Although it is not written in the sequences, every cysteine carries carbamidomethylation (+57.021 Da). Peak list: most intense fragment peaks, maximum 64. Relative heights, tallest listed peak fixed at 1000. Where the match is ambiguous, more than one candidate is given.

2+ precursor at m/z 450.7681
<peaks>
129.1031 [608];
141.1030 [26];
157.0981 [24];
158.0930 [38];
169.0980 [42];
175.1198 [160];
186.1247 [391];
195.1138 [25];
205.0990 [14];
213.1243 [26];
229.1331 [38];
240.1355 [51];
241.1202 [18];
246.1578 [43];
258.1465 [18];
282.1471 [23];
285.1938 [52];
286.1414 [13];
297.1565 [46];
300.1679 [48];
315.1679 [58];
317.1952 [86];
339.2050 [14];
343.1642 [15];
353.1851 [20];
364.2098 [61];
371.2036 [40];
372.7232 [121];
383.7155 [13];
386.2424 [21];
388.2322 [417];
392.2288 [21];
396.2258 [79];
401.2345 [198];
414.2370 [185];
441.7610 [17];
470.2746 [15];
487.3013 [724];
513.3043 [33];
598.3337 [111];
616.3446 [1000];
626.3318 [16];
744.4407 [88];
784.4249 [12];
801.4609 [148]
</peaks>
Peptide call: VGKEVAAAR
Match confidence: 99%
Molecular formula: C38H69N13O12; Monoisotopic mass: 899.5189 Da; Intensity explained: 95%; Backbone bonds with an ion: 8 of 8; Source protein: DCC-interacting protein 13-beta (APPL2, Q8NEU8); Location: 163-171; Protein's organism: Homo sapiens
Annotation: a_2 at 129.1031; b_2 at 157.0981; y_1-NH3 at 158.0930; y_1 at 175.1198; int GK at 186.1247; y_2-NH3 at 229.1331; int KE-H2O at 240.1355; y_2 at 246.1578; int KE at 258.1465; b_3 at 285.1938; int GKE-H2O at 297.1565; y_3-NH3 at 300.1679; int GKE at 315.1679; y_3 at 317.1952; y_7-NH3^2 at 364.2098; y_4-NH3 at 371.2036; y_7^2 at 372.7232; a_4 at 386.2424; y_4 at 388.2322; y_8-H2O^2 at 392.2288; b_4-H2O at 396.2258; y_8^2 at 401.2345; b_4 at 414.2370; precursor-H2O^2 at 441.7610; y_5-NH3 at 470.2746; y_5 at 487.3013; b_5 at 513.3043; y_6-H2O at 598.3337; y_6 at 616.3446; y_7 at 744.4407; y_8 at 801.4609

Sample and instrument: The material is from Homo sapiens. Fragmentation type: HCD.